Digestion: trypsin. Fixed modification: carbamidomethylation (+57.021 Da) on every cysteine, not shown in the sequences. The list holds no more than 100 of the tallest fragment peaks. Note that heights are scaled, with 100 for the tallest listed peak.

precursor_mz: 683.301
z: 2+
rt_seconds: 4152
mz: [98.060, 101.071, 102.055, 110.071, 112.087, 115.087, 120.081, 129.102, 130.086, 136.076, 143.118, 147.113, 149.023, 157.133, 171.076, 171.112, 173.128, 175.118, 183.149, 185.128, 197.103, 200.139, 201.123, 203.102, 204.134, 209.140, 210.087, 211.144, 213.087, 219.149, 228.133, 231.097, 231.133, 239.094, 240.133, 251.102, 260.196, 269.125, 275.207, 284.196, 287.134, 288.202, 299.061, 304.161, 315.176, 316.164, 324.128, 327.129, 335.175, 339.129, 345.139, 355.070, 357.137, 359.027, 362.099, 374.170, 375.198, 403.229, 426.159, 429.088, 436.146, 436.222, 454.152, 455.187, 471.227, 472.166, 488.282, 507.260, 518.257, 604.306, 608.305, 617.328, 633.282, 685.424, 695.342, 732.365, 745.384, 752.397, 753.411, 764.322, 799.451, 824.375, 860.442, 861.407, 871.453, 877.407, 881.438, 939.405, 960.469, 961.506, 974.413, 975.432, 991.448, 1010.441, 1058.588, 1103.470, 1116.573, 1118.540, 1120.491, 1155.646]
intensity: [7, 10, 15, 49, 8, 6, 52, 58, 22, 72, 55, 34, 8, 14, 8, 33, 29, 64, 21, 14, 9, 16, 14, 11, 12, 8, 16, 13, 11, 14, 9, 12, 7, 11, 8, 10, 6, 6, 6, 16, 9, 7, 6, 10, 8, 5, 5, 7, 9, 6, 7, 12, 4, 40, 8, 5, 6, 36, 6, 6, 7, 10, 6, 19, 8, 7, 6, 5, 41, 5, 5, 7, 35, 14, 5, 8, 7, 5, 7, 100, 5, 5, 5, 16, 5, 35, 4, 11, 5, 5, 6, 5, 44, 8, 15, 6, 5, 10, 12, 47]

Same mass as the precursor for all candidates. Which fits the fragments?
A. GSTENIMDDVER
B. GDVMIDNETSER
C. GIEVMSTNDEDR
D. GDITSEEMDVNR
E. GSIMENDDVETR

Choice A (GSTENIMDDVER).

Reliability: almost certain
Fragment annotation:
  102.055 imm E
  112.087 imm R-NH3
  175.118 y1
  287.134 y2-NH3
  304.161 y2
  327.129 internal TEN-H2O
  345.139 internal TEN
  357.137 b4-H2O
  362.099 internal MDD
  403.229 y3
  472.166 b5-NH3
  518.257 y4
  633.282 y5
  764.322 y6
  877.407 y7
  991.448 y8
  1103.470 y9-NH3
  1120.491 y9
Further peaks fit a co-eluting peptide: GILAADESTATMGK [z=2] - y1 147.113, b2 171.112, y2 204.134, b3 284.196, y3 335.175, y4 436.222, y5 507.260, y6 608.305, y7 695.342, y8 824.375, y9 939.405, y10 1010.441